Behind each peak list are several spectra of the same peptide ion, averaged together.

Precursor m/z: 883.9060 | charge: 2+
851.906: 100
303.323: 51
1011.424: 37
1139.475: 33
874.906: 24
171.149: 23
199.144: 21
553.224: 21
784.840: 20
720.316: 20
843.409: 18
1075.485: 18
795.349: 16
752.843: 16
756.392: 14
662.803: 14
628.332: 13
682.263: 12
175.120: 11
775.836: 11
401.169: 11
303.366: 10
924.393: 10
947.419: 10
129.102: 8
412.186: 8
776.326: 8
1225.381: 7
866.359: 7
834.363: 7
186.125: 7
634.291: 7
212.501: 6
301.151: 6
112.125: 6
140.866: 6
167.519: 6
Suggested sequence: VVEDGKQSELEAM(ox)C(cam)R (confident)
Elemental formula: C70H119N21O28S2
Backbone bonds with an ion: 12 of 14
Species: Escherichia coli
Order not shown by the fragments: A12-C14
Identified fragments: 175.120 = y_1; 553.224 = y_4; 682.263 = y_5; 795.349 = y_6; 924.393 = y_7; 1011.424 = y_8; 1139.475 = y_9; 634.291 = y_10++; 662.803 = y_11++; 720.316 = y_12++; 784.840 = y_13++; 834.363 = y_14++; 199.144 = b_2; 628.332 = b_6; 756.392 = b_7; 843.409 = b_8; 947.419 = y_8-CH4SO; 1075.485 = y_9-CH4SO; 752.843 = y_13-CH4SO++; 775.836 = y_13-H2O++; 776.326 = y_13-NH3++; 171.149 = a_2; 851.906 = precursor-CH4SO++; 874.906 = precursor-H2O++; 186.125 = internal-GK; 301.151 = internal-DGK; 401.169 = internal-VEDG

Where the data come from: Sample organism: Escherichia coli. Fragmented using HCD.